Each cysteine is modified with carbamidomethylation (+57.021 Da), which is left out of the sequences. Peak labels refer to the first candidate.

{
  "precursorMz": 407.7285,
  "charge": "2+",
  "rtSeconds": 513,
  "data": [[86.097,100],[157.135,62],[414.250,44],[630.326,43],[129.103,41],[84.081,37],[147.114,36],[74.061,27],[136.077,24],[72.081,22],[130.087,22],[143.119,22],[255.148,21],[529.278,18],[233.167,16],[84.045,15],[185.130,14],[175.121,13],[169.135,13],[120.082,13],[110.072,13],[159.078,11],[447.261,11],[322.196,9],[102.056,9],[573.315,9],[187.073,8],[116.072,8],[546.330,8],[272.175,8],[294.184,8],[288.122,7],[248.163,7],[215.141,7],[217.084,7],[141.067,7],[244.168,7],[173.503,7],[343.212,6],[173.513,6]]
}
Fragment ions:
175.121  y1+
272.175  y2+
343.212  y3+
414.250  y4+
529.278  y5+
630.326  y6+
185.130  b2+
255.148  y2-NH3+
157.135  a2+
159.078  int DA-CO
187.073  int DA
215.141  int IT
217.084  int TD
288.122  int TDA
74.061  immonium T
86.097  immonium L/I
Interpretation: AITDAAPR [99%]
Modifications: none
Theoretical neutral mass: 813.4345 Da
Matched intensity: 52%
Backbone bonds with an ion: 6 of 7
Protein: Homoserine O-acetyltransferase (MET2, P08465)
Location: 454-461
Taxon: Saccharomyces cerevisiae
Observed mass: 813.442 Da
Stretches of unproven order: A1-I2

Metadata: Taxon: Saccharomyces cerevisiae. Freeze-dried yeast cells lysed in SDS buffer with heat and sonication, SP3 trypsin digestion; nanoflow C18 reversed-phase LC (26 min gradient) on Orbitrap Fusion, DDA, label-free (MaxQuant LFQ). Conditions of this sample: method: nano C18 LC, Orbitrap Fusion DDA, label-free. Protease: trypsin. MS/MS fragmentation: HCD.